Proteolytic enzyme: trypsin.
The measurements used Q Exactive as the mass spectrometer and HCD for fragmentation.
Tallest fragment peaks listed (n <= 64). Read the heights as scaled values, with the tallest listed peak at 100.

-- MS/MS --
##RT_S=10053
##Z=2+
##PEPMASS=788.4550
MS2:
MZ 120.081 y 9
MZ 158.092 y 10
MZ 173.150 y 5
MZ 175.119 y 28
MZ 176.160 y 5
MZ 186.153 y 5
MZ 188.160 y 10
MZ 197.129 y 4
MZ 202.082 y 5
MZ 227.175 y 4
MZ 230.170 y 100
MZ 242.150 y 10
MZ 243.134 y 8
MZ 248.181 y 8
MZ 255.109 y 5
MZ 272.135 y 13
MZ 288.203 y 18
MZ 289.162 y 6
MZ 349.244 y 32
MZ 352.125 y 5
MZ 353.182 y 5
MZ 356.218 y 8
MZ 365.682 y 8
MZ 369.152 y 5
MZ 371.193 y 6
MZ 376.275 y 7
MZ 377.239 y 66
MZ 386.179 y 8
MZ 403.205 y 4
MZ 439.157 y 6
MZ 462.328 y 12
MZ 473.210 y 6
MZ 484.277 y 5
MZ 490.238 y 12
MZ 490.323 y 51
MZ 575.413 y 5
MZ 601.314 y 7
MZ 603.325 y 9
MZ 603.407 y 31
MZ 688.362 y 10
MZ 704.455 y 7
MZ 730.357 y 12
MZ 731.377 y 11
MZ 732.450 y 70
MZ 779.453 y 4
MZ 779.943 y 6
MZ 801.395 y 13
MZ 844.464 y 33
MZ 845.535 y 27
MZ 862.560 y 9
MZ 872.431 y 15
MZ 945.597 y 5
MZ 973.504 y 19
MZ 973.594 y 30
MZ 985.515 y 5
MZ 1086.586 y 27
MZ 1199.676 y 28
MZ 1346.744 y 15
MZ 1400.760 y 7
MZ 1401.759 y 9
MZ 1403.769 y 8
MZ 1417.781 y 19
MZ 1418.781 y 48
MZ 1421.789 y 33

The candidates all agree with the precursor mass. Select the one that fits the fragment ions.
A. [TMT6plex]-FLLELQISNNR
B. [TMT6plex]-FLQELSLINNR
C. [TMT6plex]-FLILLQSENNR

Candidate A, [TMT6plex]-FLLELQISNNR. Matched ions (b and y): 16 for A, 7 for B and 9 for C.

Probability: 0.99
Annotated peaks: y1 +R 175.119, y2 +N 289.162, y3 +N 403.205, y4 +S 490.238, y5 +I 603.325, y6 +Q 731.377, y7 +L 844.464, y8 +E 973.504, y9 +L 1086.586, y10 +L 1199.676, b1 +[TMT6plex]-F 377.239, b2 +L 490.323, b3 +L 603.407, b4 +E 732.450, b5 +L 845.535, b6 +Q 973.594, y1-17 158.092, y2-17 272.135, y3-17 386.179, y4-17 473.210, a1 349.244, a2 462.328, a3 575.413, a4 704.455, a6 945.597, p-18^2+ 779.453, p-17^2+ 779.943, int. SN 202.082, int. LL 227.175, int. LQ 242.150, int. LE 243.134, int. ELQ-18 353.182, int. LLE 356.218, int. ELQ 371.193, int. LELQ 484.277, immonium F 120.081, cleaved tag 230.170